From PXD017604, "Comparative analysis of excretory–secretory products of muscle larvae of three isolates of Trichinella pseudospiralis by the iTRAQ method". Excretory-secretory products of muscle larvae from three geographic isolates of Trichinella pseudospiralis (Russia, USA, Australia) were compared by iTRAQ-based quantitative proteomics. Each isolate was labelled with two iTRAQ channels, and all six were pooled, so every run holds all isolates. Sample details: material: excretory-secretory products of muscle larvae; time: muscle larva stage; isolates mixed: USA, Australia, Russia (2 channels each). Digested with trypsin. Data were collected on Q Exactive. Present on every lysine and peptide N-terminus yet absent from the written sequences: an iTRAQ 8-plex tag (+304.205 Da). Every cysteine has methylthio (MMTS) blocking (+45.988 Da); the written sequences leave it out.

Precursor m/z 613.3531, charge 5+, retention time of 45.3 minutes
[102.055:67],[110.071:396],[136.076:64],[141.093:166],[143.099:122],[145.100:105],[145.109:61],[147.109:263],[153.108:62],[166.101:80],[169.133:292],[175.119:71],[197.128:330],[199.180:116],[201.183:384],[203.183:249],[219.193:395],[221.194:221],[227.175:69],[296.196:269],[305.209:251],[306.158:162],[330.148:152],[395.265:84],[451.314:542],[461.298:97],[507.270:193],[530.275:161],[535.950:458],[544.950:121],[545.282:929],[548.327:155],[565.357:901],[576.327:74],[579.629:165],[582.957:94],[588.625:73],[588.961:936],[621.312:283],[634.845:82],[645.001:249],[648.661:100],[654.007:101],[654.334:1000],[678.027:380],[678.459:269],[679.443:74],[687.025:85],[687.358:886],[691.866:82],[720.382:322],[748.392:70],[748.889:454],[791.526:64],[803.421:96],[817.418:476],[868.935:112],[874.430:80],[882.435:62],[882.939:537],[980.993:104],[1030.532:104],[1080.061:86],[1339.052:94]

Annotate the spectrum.
102.055 [imm. E]; 110.071 [imm. H]; 169.133 [int(PV-CO)]; 197.128 [int(PV)]; 199.180 [int(IL-CO)]; 227.175 [int(IL)]; 296.196 [int(PVV)]; 305.209 [cleaved tag]; 395.265 [int(PVVV)]; 451.314 [y_1]; 507.270 [b_2]; 545.282 [b_9³⁺]; 548.327 [y_2-NH3]; 565.357 [y_2]; 588.961 [b_10³⁺]; 621.312 [b_11³⁺]; 634.845 [b_6²⁺]; 654.334 [b_12³⁺]; 687.358 [b_13³⁺]; 691.866 [b_7²⁺]; 720.382 [b_14³⁺]; 748.889 [b_8²⁺]; 791.526 [y_4]; 817.418 [b_9²⁺]; 874.430 [b_10-NH3²⁺]; 882.939 [b_10²⁺]; 980.993 [b_12²⁺]; 1030.532 [b_13²⁺]; 1080.061 [b_14²⁺]

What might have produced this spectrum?
SDAEEKNNHMPVVVILLNK
How sure: secure

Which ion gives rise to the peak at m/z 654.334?
The peak at m/z 654.334 is assigned to b_12³⁺, which represents the first 12 residues (SDAEEKNNHMPV), charge 3+.

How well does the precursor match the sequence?
Using the theoretical m/z of 613.3545, one obtains an error of -2.3 ppm.